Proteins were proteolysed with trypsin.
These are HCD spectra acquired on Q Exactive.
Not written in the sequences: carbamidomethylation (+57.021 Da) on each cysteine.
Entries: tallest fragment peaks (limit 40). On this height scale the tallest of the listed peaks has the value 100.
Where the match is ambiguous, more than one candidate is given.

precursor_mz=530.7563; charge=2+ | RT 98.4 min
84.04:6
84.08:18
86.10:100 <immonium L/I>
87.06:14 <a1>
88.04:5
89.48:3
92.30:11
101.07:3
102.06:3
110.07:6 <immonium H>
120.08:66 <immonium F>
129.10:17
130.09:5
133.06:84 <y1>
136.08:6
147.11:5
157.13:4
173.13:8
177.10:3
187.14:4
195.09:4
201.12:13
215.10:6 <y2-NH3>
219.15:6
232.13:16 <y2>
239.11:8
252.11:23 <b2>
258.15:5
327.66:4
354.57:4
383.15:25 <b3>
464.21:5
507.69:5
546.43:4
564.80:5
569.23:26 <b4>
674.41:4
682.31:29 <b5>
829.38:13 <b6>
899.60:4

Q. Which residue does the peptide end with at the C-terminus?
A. It is asparagine (N).

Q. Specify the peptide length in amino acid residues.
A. The peptide is 8 residues long.

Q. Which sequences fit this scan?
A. NHMWIFVN (prob. 0.99)

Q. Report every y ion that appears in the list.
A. y1 and y2.

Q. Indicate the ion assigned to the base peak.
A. The peak at m/z 86.10 is the ion immonium L/I, which here means the immonium ion of leucine or isoleucine.

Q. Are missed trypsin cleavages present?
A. It has none.

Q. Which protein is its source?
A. DNA topoisomerase 2-alpha (Top2a, Q01320), residues 357 to 364.